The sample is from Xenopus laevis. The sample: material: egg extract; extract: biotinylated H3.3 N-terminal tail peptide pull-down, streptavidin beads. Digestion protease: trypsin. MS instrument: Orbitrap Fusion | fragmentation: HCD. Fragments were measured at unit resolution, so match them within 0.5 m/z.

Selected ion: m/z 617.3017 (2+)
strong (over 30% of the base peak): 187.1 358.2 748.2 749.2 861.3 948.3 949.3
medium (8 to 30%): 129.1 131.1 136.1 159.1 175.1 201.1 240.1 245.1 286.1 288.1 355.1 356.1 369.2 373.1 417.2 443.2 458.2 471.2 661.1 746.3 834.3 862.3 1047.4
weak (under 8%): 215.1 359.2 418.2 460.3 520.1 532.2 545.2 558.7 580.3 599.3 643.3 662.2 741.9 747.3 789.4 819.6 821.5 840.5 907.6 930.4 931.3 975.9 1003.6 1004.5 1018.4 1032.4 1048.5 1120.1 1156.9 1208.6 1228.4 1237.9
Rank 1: ADVSISEDELR - 99%
Formula: C50H84N14O22; Calculated monoisotopic mass: 1232.5885 Da; Precursor error: +0.3 ppm; Matched intensity: 59%; Bond coverage: 9 of 10; Observed mass: 1232.589 Da; Order not fixed by the main ion series: A1-D2
Fragment ions: 748.2: y6; 948.3: y8; 187.1: b2; 749.2: y6 13C; 861.3: y7; 373.1: b4; 355.1: b4-H2O; 862.3: y7 13C; 661.1: y5; 159.1: a2; 288.1: y2; 417.2: y3; 175.1: y1; 286.1: b3; 458.2: a5; 1047.4: y9; 789.4: a8; 532.2: y4; 643.3: y5-H2O; 662.2: y5 13C; 1048.5: y9 13C; 931.3: y8-NH3; 545.2: a6; 930.4: y8-H2O